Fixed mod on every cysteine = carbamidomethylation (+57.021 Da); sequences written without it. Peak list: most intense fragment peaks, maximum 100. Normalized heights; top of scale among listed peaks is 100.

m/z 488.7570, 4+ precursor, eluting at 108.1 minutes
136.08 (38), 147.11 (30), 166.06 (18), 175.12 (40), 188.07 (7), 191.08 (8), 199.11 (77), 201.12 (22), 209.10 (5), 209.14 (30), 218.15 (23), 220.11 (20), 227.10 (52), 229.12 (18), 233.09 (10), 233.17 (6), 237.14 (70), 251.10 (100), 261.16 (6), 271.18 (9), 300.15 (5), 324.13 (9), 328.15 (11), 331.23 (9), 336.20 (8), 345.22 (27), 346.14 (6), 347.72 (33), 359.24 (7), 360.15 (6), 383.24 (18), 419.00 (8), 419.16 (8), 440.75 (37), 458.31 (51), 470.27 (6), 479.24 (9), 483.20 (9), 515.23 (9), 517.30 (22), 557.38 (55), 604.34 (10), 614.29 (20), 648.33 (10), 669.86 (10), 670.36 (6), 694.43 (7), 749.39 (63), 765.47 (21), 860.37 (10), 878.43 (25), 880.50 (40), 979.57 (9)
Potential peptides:
#1 DYVHVMDLVDAHVLGLR (almost certain)
Modified residues: none
Elemental formula: C87H138N24O25S
Theoretical neutral mass: 1950.9986 Da
Precursor error: +0.2 ppm
Bonds covered: 11 of 16
From protein: UDP-glucose 4-epimerase (Pden_2296, A1B4E3)
Organism: Paracoccus denitrificans
Observed mass: 1950.999 Da
Peaks accounted for: {"Y immonium": 136.08, "y1": 175.12, "DL-CO internal": 201.12, "AH internal": 209.10, "VH-CO internal": 209.14, "DL internal": 229.12, "VH internal": 237.14, "a2": 251.10, "y2-NH3": 271.18, "DAH internal": 324.13, "VHV internal": 336.20, "y3": 345.22, "VMD internal": 346.14, "y6^2": 347.72, "b3-H2O": 360.15, "y7^2": 383.24, "y8^2": 440.75, "y4": 458.31, "HVMD internal": 483.20, "b4": 515.23, "y5": 557.38, "y11^2": 604.34, "b5": 614.29, "y12^2": 669.86, "y6": 694.43, "y7": 765.47, "y8": 880.50, "y9": 979.57}

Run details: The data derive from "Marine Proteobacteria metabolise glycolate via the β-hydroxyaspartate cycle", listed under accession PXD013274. In terms of species, the sample is from Paracoccus denitrificans PD1222. Digestion of the proteins employed trypsin. The mass spectrometer was Q Exactive.